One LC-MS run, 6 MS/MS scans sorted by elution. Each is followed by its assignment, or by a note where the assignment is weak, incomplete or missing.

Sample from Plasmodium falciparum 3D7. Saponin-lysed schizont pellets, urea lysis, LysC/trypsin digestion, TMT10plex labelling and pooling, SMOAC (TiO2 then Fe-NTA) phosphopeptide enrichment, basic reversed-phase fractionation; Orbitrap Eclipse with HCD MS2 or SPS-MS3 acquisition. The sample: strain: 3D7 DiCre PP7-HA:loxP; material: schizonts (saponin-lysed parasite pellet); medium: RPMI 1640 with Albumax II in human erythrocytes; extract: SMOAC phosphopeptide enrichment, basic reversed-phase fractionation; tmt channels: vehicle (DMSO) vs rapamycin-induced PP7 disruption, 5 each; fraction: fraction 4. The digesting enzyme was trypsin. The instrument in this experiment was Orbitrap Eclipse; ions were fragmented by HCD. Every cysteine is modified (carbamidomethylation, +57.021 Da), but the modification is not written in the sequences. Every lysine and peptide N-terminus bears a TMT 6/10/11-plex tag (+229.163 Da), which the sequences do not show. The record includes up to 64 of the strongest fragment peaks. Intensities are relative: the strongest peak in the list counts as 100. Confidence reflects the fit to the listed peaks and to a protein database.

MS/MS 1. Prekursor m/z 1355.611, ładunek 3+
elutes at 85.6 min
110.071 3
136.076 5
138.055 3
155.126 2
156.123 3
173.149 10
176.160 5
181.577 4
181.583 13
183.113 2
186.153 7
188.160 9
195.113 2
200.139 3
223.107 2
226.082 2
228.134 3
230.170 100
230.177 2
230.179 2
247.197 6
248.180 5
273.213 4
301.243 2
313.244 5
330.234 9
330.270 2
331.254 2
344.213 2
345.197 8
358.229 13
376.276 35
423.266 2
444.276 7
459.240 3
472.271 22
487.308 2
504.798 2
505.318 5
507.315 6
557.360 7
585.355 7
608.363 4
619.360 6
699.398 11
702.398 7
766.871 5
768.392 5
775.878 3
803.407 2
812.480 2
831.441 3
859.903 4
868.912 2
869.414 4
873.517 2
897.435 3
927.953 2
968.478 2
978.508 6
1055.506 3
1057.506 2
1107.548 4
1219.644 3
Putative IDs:
  QNINLNDDNTKDDASNYNY(ph)EESAECTMK isolated at M+1 | 35%
  QNINLNDDNTKDDASNY(ph)NYEESAECTMK isolated at M+1 | 25%
  QNINLNDDNTKDDAS(ph)NYNYEESAECTMK isolated at M+1 | 20%
  QNINLNDDNT(ph)KDDASNYNYEESAECTMK isolated at M+1 | 5%
The fragments leave the site open.
Source protein: MCL1 domain-containing protein, putative (PF3D7_1305000, Q8IER6)
Annotation (first sequence):
110.071 3 "unknown"
136.076 5 "immonium Y"
138.055 3 "unknown"
155.126 2 "unknown"
156.123 3 "unknown"
173.149 10 "unknown"
176.160 5 "unknown"
181.577 4 "unknown"
181.583 13 "unknown"
183.113 2 "unknown"
186.153 7 "unknown"
188.160 9 "unknown"
195.113 2 "unknown"
200.139 3 "unknown"
223.107 2 "unknown"
226.082 2 "unknown"
228.134 3 "unknown"
230.170 100 "cleaved tag"
230.177 2 "unknown"
230.179 2 "unknown"
247.197 6 "unknown"
248.180 5 "unknown"
273.213 4 "unknown"
301.243 2 "unknown"
313.244 5 "unknown"
330.234 9 "a1"
330.270 2 "unknown"
331.254 2 "unknown"
344.213 2 "unknown"
345.197 8 "unknown"
358.229 13 "b1"
376.276 35 "y1"
423.266 2 "unknown"
444.276 7 "a2"
459.240 3 "unknown"
472.271 22 "b2"
487.308 2 "unknown"
504.798 2 "unknown"
505.318 5 "unknown"
507.315 6 "y2"
557.360 7 "a3"
585.355 7 "b3"
608.363 4 "y3"
619.360 6 "unknown"
699.398 11 "b4"
702.398 7 "unknown"
766.871 5 "unknown"
768.392 5 "y4"
775.878 3 "unknown"
803.407 2 "unknown"
812.480 2 "b5"
831.441 3 "unknown"
859.903 4 "unknown"
868.912 2 "unknown"
869.414 4 "unknown"
873.517 2 "unknown"
897.435 3 "y5"
927.953 2 "unknown"
968.478 2 "y6"
978.508 6 "unknown"
1055.506 3 "y7"
1057.506 2 "unknown"
1107.548 4 "unknown"
1219.644 3 "unknown"

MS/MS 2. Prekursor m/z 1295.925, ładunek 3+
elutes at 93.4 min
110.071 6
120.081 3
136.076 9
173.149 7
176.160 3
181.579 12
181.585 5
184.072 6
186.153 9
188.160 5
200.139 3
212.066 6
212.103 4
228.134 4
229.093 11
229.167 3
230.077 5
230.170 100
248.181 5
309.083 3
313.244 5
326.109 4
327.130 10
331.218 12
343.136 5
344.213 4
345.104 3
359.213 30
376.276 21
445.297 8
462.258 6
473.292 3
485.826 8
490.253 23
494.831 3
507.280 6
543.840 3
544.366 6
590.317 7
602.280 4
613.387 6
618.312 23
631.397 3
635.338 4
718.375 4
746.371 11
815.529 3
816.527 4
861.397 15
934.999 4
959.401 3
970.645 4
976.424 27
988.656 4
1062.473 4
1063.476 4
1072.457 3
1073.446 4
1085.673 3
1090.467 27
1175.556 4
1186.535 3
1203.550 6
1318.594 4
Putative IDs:
  EMQQDDNINNNIY(ph)PNDLNNDDKSVS(ph)K isolated at M+1 | 95%
Source protein: Double-strand break repair protein MRE11 (PF3D7_0107800, A0A143ZUM0)
Annotation:
110.071 6 "unknown"
120.081 3 "unknown"
136.076 9 "immonium Y"
173.149 7 "unknown"
176.160 3 "unknown"
181.579 12 "unknown"
181.585 5 "unknown"
184.072 6 "unknown"
186.153 9 "unknown"
188.160 5 "unknown"
200.139 3 "int. NI-CO"
212.066 6 "unknown"
212.103 4 "int. PN"
228.134 4 "int. NI"
229.093 11 "int. NN"
229.167 3 "unknown"
230.077 5 "int. DN"
230.170 100 "cleaved tag"
248.181 5 "unknown"
309.083 3 "unknown"
313.244 5 "unknown"
326.109 4 "unknown"
327.130 10 "int. PND"
331.218 12 "a1"
343.136 5 "int. NNN"
344.213 4 "unknown"
345.104 3 "int. DDN"
359.213 30 "b1"
376.276 21 "y1"
445.297 8 "y2-H3PO4"
462.258 6 "a2"
473.292 3 "int. DK"
485.826 8 "unknown"
490.253 23 "b2"
494.831 3 "y5-H3PO4(2+)"
507.280 6 "unknown"
543.840 3 "unknown"
544.366 6 "y3-H3PO4"
590.317 7 "a3"
602.280 4 "unknown"
613.387 6 "unknown"
618.312 23 "b3"
631.397 3 "y4-H3PO4"
635.338 4 "unknown"
718.375 4 "a4"
746.371 11 "b4"
815.529 3 "unknown"
816.527 4 "unknown"
861.397 15 "b5"
934.999 4 "unknown"
959.401 3 "b6-NH3"
970.645 4 "unknown"
976.424 27 "b6"
988.656 4 "y5-H3PO4"
1062.473 4 "a7"
1063.476 4 "a7 iso1"
1072.457 3 "b7-H2O"
1073.446 4 "b7-NH3"
1085.673 3 "unknown"
1090.467 27 "b7"
1175.556 4 "a8"
1186.535 3 "b8-NH3"
1203.550 6 "b8"
1318.594 4 "unknown"

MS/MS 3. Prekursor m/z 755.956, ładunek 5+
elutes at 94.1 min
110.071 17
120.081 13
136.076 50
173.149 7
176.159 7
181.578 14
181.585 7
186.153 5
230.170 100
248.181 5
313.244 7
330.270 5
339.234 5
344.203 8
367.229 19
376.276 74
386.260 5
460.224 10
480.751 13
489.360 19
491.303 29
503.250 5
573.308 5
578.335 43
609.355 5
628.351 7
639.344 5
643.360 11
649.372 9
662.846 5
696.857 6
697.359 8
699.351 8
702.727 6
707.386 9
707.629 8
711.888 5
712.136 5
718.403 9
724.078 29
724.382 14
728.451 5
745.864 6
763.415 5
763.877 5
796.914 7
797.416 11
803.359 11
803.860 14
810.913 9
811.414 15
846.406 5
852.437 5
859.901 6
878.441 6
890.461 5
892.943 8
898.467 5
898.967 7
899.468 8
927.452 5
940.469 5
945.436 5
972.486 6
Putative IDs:
  HLEDLERSNS(ph)DIYSES(ph)QKFDNASDK isolated at M+1 | 25%
  HLEDLERSNS(ph)DIYS(ph)ESQKFDNASDK isolated at M+1 | 25%
  HLEDLERS(ph)NSDIYSES(ph)QKFDNASDK isolated at M+1 | 20%
  HLEDLERS(ph)NSDIYS(ph)ESQKFDNASDK isolated at M+1 | 15%
The fragments leave the site open.
Source protein: Glideosome-associated protein 45 (GAP45, Q8I5I8)
Annotation (first sequence):
110.071 17 "immonium H"
120.081 13 "immonium F"
136.076 50 "immonium Y"
173.149 7 "unknown"
176.159 7 "unknown"
181.578 14 "unknown"
181.585 7 "unknown"
186.153 5 "unknown"
230.170 100 "cleaved tag"
248.181 5 "unknown"
313.244 7 "unknown"
330.270 5 "unknown"
339.234 5 "a1"
344.203 8 "unknown"
367.229 19 "b1"
376.276 74 "y1"
386.260 5 "unknown"
460.224 10 "unknown"
480.751 13 "unknown"
489.360 19 "unknown"
491.303 29 "y2"
503.250 5 "unknown"
573.308 5 "unknown"
578.335 43 "y3"
609.355 5 "b3"
628.351 7 "unknown"
639.344 5 "unknown"
643.360 11 "unknown"
649.372 9 "y4"
662.846 5 "unknown"
696.857 6 "b10-H3PO4(2+)"
697.359 8 "b10-H3PO4(2+) iso1"
699.351 8 "unknown"
702.727 6 "unknown"
707.386 9 "unknown"
707.629 8 "unknown"
711.888 5 "unknown"
712.136 5 "unknown"
718.403 9 "unknown"
724.078 29 "unknown"
724.382 14 "b4"
728.451 5 "unknown"
745.864 6 "unknown"
763.415 5 "y5"
763.877 5 "unknown"
796.914 7 "unknown"
797.416 11 "unknown"
803.359 11 "b11(2+)"
803.860 14 "b11(2+) iso1"
810.913 9 "b12-H3PO4(2+)"
811.414 15 "b12-H3PO4(2+) iso1"
846.406 5 "unknown"
852.437 5 "unknown"
859.901 6 "b12(2+)"
878.441 6 "y6"
890.461 5 "unknown"
892.943 8 "unknown"
898.467 5 "y12-H3PO4(2+)"
898.967 7 "y12-H3PO4(2+) iso1"
899.468 8 "y12-H3PO4(2+) iso2"
927.452 5 "unknown"
940.469 5 "unknown"
945.436 5 "unknown"
972.486 6 "unknown"

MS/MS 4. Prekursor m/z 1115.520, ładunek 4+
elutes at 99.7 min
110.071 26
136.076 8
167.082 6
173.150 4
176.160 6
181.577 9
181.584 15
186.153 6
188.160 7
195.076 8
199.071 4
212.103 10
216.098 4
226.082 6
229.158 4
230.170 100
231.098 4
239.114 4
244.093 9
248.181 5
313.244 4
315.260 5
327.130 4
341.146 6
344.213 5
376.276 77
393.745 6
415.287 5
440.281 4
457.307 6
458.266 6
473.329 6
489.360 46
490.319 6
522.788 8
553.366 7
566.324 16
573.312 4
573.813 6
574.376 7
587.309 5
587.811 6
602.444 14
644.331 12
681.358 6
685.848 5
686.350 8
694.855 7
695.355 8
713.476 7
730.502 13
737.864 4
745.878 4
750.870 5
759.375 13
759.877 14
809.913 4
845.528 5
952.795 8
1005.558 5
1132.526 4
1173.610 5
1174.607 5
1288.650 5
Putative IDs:
  ARIFS(ph)EEENTEVESAENNHTNSLNPNESCDQIIK isolated at M+2 | 90%
Source protein: Falstatin (ICP, Q8I333)
Annotation:
110.071 26 "immonium H"
136.076 8 "unknown"
167.082 6 "unknown"
173.150 4 "unknown"
176.160 6 "unknown"
181.577 9 "unknown"
181.584 15 "unknown"
186.153 6 "unknown"
188.160 7 "unknown"
195.076 8 "unknown"
199.071 4 "unknown"
212.103 10 "int. NP"
216.098 4 "int. NT"
226.082 6 "int. EN-H2O"
229.158 4 "b2(2+)"
230.170 100 "cleaved tag"
231.098 4 "int. TE"
239.114 4 "int. HT"
244.093 9 "int. EN"
248.181 5 "unknown"
313.244 4 "unknown"
315.260 5 "unknown"
327.130 4 "unknown"
341.146 6 "int. PNE"
344.213 5 "unknown"
376.276 77 "y1"
393.745 6 "b5-H3PO4(2+)"
415.287 5 "unknown"
440.281 4 "b2-NH3"
457.307 6 "b2"
458.266 6 "b6-H3PO4(2+)"
473.329 6 "unknown"
489.360 46 "y2"
490.319 6 "unknown"
522.788 8 "b7-H3PO4(2+)"
553.366 7 "b3-NH3"
566.324 16 "unknown"
573.312 4 "unknown"
573.813 6 "unknown"
574.376 7 "unknown"
587.309 5 "b8-H3PO4(2+)"
587.811 6 "b8-H3PO4(2+) iso1"
602.444 14 "y3"
644.331 12 "b9-H3PO4(2+)"
681.358 6 "unknown"
685.848 5 "unknown"
686.350 8 "unknown"
694.855 7 "b10-H3PO4(2+)"
695.355 8 "b10-H3PO4(2+) iso1"
713.476 7 "y4-NH3"
730.502 13 "y4"
737.864 4 "unknown"
745.878 4 "unknown"
750.870 5 "unknown"
759.375 13 "b11-H3PO4(2+)"
759.877 14 "b11-H3PO4(2+) iso1"
809.913 4 "unknown"
845.528 5 "y5"
952.795 8 "unknown"
1005.558 5 "y6"
1132.526 4 "unknown"
1173.610 5 "b8-H3PO4"
1174.607 5 "b8-H3PO4 iso1"
1288.650 5 "unknown"

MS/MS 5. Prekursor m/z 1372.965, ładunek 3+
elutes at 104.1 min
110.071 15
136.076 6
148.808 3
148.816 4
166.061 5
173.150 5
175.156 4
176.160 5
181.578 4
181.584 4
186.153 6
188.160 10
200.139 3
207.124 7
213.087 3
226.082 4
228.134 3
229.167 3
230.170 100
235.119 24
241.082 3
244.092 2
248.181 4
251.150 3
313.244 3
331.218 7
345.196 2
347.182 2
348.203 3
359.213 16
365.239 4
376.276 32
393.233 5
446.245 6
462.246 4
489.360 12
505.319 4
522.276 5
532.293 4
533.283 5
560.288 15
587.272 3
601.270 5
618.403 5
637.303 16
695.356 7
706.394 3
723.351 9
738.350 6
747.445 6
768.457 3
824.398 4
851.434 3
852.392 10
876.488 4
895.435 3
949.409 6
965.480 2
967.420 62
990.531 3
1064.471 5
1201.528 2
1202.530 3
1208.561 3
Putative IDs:
  YEDTINQDKDT(ph)DDIS(ph)FKEFEQSNEK isolated at M+2 | 45%
  YEDTINQDKDT(ph)DDIS(ph)FKEFEQ(deam)SNEK isolated at M+1 | 30%
Either deamidation, or the instrument picked a heavier isotope.
Annotation (first sequence):
110.071 15 "unknown"
136.076 6 "immonium Y"
148.808 3 "unknown"
148.816 4 "unknown"
166.061 5 "unknown"
173.150 5 "unknown"
175.156 4 "unknown"
176.160 5 "unknown"
181.578 4 "unknown"
181.584 4 "unknown"
186.153 6 "unknown"
188.160 10 "unknown"
200.139 3 "unknown"
207.124 7 "unknown"
213.087 3 "unknown"
226.082 4 "unknown"
228.134 3 "unknown"
229.167 3 "unknown"
230.170 100 "cleaved tag"
235.119 24 "unknown"
241.082 3 "unknown"
244.092 2 "unknown"
248.181 4 "unknown"
251.150 3 "unknown"
313.244 3 "unknown"
331.218 7 "unknown"
345.196 2 "unknown"
347.182 2 "unknown"
348.203 3 "unknown"
359.213 16 "unknown"
365.239 4 "a1"
376.276 32 "y1"
393.233 5 "b1"
446.245 6 "unknown"
462.246 4 "unknown"
489.360 12 "unknown"
505.319 4 "y2"
522.276 5 "b2"
532.293 4 "unknown"
533.283 5 "unknown"
560.288 15 "unknown"
587.272 3 "unknown"
601.270 5 "unknown"
618.403 5 "unknown"
637.303 16 "b3"
695.356 7 "unknown"
706.394 3 "y4"
723.351 9 "unknown"
738.350 6 "b4"
747.445 6 "unknown"
768.457 3 "unknown"
824.398 4 "unknown"
851.434 3 "b5"
852.392 10 "unknown"
876.488 4 "unknown"
895.435 3 "unknown"
949.409 6 "unknown"
965.480 2 "b6"
967.420 62 "unknown"
990.531 3 "unknown"
1064.471 5 "unknown"
1201.528 2 "unknown"
1202.530 3 "unknown"
1208.561 3 "b8"

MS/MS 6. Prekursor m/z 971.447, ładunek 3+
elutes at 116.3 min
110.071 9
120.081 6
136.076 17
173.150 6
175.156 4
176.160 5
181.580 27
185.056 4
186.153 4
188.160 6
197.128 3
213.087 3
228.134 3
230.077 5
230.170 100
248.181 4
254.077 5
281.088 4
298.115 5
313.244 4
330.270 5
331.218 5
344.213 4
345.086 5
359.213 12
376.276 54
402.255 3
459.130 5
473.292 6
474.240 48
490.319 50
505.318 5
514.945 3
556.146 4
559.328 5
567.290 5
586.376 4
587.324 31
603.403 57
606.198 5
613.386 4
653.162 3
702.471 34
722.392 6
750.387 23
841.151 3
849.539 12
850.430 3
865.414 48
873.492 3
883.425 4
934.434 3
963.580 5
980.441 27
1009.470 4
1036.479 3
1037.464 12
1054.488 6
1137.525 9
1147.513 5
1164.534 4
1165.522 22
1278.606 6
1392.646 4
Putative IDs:
  EDLYDN(deam)GQINNS(ph)CDNFVLNK isolated at M+1 | 90%
Source protein: Zinc finger protein, putative (PF3D7_1433400, Q8ILC9)
Annotation:
110.071 9 "unknown"
120.081 6 "immonium F"
136.076 17 "immonium Y"
173.150 6 "unknown"
175.156 4 "unknown"
176.160 5 "unknown"
181.580 27 "unknown"
185.056 4 "unknown"
186.153 4 "unknown"
188.160 6 "unknown"
197.128 3 "unknown"
213.087 3 "unknown"
228.134 3 "int. IN"
230.077 5 "int. DN"
230.170 100 "cleaved tag"
248.181 4 "unknown"
254.077 5 "unknown"
281.088 4 "unknown"
298.115 5 "unknown"
313.244 4 "unknown"
330.270 5 "unknown"
331.218 5 "a1"
344.213 4 "unknown"
345.086 5 "unknown"
359.213 12 "b1"
376.276 54 "y1"
402.255 3 "unknown"
459.130 5 "unknown"
473.292 6 "y2-NH3"
474.240 48 "b2"
490.319 50 "y2"
505.318 5 "unknown"
514.945 3 "unknown"
556.146 4 "unknown"
559.328 5 "a3"
567.290 5 "unknown"
586.376 4 "y3-NH3"
587.324 31 "b3"
603.403 57 "y3"
606.198 5 "unknown"
613.386 4 "unknown"
653.162 3 "unknown"
702.471 34 "y4"
722.392 6 "a4"
750.387 23 "b4"
841.151 3 "unknown"
849.539 12 "y5"
850.430 3 "unknown"
865.414 48 "b5"
873.492 3 "unknown"
883.425 4 "unknown"
934.434 3 "unknown"
963.580 5 "y6"
980.441 27 "b6"
1009.470 4 "a7"
1036.479 3 "unknown"
1037.464 12 "b7"
1054.488 6 "unknown"
1137.525 9 "a8"
1147.513 5 "b8-H2O"
1164.534 4 "unknown"
1165.522 22 "b8"
1278.606 6 "b9"
1392.646 4 "b10"